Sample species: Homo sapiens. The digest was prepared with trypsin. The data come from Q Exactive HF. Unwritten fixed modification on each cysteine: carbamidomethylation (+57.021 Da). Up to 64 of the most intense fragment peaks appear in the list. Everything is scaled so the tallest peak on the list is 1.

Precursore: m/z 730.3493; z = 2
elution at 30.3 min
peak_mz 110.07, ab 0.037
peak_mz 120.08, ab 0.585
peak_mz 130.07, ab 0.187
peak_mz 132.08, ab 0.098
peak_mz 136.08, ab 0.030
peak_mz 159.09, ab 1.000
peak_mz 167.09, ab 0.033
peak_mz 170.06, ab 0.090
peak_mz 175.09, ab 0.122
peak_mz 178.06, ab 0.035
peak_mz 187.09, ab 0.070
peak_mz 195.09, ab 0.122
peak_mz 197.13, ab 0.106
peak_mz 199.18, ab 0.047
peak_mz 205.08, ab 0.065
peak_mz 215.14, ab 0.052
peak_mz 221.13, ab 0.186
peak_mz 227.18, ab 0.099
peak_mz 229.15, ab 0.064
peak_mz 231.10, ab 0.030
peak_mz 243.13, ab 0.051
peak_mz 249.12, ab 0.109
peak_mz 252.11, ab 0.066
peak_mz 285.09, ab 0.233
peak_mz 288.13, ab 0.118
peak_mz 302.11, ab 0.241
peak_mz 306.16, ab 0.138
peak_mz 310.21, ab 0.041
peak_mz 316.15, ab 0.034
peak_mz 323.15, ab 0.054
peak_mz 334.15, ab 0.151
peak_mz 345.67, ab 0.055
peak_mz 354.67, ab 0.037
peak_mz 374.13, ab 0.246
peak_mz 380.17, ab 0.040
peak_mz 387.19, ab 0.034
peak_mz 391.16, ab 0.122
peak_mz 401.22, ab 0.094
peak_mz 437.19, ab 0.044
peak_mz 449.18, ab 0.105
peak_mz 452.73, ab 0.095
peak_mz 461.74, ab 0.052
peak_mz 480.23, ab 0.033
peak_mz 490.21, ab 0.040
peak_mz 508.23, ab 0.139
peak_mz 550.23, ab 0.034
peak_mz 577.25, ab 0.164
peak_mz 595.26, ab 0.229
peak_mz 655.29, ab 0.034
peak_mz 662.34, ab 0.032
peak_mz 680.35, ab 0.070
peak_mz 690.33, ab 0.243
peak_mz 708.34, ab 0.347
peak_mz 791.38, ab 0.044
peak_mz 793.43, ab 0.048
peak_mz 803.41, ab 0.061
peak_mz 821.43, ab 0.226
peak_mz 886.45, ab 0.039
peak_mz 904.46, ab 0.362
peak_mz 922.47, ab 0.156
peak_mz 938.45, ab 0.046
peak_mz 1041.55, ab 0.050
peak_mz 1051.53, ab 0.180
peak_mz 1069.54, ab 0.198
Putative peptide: GHGAGGASILTFWDA
Chance of being right: 0.99
Alternative assignments: none close
Chemical formula: C66H94N18O20 | Calculated monoisotopic mass: 1458.6892 Da | Mass error: -3.5 ppm | Share of listed intensity explained: 78% | Bonds covered: 12 of 14 | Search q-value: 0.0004 | Termini: one end was not made by the enzyme
Peak identities: {"imm. H": 110.07, "imm. F": 120.08, "imm. W": 159.09, "a2": 167.09, "b2": 195.09, "internal-LT-H2O": 197.13, "internal-IL-CO": 199.18, "y2": 205.08, "internal-LT": 215.14, "internal-TF-CO": 221.13, "internal-IL": 227.18, "internal-TF": 249.12, "b3": 252.11, "internal-WD": 302.11, "internal-FW-CO": 306.16, "b4": 323.15, "internal-FW": 334.15, "b9-H2O++": 345.67, "b9++": 354.67, "b5": 380.17, "y3": 391.16, "b6": 437.19, "internal-FWD": 449.18, "b11-H2O++": 452.73, "b11++": 461.74, "a7": 480.23, "b7-H2O": 490.21, "b7": 508.23, "internal-TFWD": 550.23, "b8-H2O": 577.25, "b8": 595.26, "a9": 680.35, "b9-H2O": 690.33, "b9": 708.34, "a10": 793.43, "b10-H2O": 803.41, "b10": 821.43, "b11-H2O": 904.46, "b11": 922.47, "a12": 1041.55, "b12-H2O": 1051.53, "b12": 1069.54}